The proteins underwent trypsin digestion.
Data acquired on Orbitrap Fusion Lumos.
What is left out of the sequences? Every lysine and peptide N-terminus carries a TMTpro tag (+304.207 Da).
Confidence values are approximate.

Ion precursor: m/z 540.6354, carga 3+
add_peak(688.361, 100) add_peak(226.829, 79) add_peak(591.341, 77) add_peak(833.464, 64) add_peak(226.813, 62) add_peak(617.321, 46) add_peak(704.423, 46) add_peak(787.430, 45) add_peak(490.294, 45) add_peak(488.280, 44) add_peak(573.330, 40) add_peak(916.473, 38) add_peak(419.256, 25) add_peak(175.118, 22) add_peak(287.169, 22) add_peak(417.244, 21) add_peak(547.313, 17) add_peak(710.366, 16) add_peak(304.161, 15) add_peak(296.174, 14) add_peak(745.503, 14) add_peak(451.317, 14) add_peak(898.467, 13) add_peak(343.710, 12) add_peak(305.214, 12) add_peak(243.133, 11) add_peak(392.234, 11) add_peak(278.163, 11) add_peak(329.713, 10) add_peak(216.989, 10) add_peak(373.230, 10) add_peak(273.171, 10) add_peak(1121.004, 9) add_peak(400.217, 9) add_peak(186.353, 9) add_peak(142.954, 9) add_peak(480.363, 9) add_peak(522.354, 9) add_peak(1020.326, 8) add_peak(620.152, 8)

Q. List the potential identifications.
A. NATLEVAEALER
Probability: 0.99
Close rivals: none

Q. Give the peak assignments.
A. 175.118 = y1, 243.133 = int. LE, 304.161 = y2, 305.214 = cleaved tag, 400.217 = y3-NH3, 417.244 = y3, 419.256 = b1, 488.280 = y4, 490.294 = b2, 573.330 = b3-H2O, 591.341 = b3, 617.321 = y5, 688.361 = y6, 704.423 = b4, 787.430 = y7, 833.464 = b5, 898.467 = y8-H2O, 916.473 = y8